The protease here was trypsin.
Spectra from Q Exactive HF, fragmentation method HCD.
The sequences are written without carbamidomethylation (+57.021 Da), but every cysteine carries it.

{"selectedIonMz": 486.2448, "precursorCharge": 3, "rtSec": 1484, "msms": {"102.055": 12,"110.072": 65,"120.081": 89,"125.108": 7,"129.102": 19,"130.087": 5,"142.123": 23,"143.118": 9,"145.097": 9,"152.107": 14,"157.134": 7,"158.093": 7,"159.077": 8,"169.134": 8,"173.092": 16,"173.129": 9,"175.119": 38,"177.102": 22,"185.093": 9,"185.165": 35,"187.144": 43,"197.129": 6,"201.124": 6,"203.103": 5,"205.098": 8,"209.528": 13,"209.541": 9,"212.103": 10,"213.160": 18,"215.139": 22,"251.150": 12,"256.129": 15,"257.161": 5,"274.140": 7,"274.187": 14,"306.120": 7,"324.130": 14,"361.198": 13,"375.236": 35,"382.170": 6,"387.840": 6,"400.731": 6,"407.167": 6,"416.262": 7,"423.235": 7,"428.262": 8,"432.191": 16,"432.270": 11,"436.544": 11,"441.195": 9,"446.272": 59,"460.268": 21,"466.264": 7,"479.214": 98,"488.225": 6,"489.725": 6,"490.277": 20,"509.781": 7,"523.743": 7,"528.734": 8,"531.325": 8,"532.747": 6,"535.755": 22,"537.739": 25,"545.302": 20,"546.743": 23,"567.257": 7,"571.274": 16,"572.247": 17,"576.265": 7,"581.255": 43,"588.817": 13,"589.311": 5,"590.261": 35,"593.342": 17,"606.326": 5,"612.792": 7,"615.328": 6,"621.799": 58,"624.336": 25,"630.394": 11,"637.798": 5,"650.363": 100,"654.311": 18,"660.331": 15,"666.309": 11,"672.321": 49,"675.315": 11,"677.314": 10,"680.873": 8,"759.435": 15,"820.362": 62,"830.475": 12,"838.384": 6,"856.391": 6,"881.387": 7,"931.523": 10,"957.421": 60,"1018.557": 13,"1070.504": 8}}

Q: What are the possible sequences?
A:
- LTTAIHCDEQLR - 99%

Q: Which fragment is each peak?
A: {"y7(2+)": 479.214, "Imm-H": 110.072, "y6": 820.362, "y7": 957.421, "y10(2+)": 621.799, "y11(2+)": 672.321, "a2": 187.144, "y1": 175.119, "b2": 215.139, "y8(2+)": 535.755, "y4": 545.302, "y9(2+)": 571.274, "y5": 660.331, "TTA-H2O internal": 256.129, "Imm-E": 102.055, "y8": 1070.504, "y3": 416.262, "b10-H2O(2+)": 576.265, "y1-NH3": 158.093, "TTA internal": 274.140, "TAIH internal": 423.235, "y10-H2O(2+)": 612.792, "b2-H2O": 197.129}

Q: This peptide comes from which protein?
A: Alanine racemase (alr, Q0K9V9), residues 96 to 107.